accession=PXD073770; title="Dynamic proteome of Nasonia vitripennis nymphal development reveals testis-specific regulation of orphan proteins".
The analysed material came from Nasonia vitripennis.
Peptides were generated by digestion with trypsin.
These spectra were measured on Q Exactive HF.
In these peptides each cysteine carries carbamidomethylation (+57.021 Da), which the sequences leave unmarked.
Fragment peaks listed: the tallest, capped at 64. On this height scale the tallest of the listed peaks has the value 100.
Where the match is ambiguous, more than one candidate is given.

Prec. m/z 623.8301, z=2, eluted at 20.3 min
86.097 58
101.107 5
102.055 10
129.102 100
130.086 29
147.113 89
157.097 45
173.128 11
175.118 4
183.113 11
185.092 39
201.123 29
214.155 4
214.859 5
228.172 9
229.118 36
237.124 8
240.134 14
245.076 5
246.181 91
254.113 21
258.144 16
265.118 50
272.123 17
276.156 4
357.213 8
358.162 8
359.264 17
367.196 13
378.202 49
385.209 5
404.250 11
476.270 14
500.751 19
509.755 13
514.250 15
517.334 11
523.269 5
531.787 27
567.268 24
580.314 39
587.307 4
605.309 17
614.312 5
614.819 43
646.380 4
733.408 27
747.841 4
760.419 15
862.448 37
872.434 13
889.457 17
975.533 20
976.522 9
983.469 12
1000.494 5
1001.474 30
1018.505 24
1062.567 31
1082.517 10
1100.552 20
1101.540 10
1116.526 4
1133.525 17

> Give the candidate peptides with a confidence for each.
SPSLEKETEVK - 0.99

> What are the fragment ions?
Imm-L/I = 86.097, Imm-K = 101.107, Imm-E = 102.055, y1-H2O = 129.102, y1-NH3 = 130.086, y1 = 147.113, a2 = 157.097, SL-CO internal = 173.128, SL-H2O internal = 183.113, b2 = 185.092, SL internal = 201.123, y2-H2O = 228.172, EV internal = 229.118, EK-H2O internal = 240.134, y2 = 246.181, b3-H2O = 254.113, EK internal = 258.144, b3 = 272.123, y3-H2O = 357.213, b4-H2O = 367.196, b4 = 385.209, y4 = 476.270, b5 = 514.250, y9-NH3(2+) = 523.269, y9(2+) = 531.787, y10(2+) = 580.314, y5-H2O = 587.307, y5 = 605.309, precursor-H2O(2+) = 614.819, y6 = 733.408, y7 = 862.448, b8 = 872.434, y8 = 975.533, b9-H2O = 983.469, b9 = 1001.474, y9 = 1062.567, b10 = 1100.552

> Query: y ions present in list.
y1, y2, y4, y5, y6, y7, y8, y9 and y10.

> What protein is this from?
Microtubule-associated protein futsch (A0A7M7HGD8), residues 2692 to 2702; it is shared, with other genes numbering 1.

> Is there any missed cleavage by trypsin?
Count: 1. Location: after K6.